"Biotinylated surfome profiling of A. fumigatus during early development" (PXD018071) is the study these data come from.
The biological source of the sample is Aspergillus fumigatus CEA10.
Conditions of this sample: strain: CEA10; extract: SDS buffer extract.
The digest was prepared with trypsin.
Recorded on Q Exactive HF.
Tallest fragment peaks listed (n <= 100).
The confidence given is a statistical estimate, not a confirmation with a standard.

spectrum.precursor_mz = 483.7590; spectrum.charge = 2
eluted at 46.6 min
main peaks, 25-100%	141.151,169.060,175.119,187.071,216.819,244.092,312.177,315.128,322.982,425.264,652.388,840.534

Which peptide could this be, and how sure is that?
EGQLNIHR
Est. probability: 99%
Competing matches: none found

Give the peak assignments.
{"b2-H2O+": 169.060, "y1+": 175.119, "b2+": 187.071, "y2+": 312.177, "b3+": 315.128, "y3+": 425.264, "y5+": 652.388}

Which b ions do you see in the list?
b2 and b3.

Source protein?
glutamine--fructose-6-phosphate transaminase (isomerizing) (GFA1, Q6J9U0), residues 298 to 305.

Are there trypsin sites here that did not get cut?
Zero.

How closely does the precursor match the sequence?
The expected m/z is 483.7594, making the error -0.9 ppm.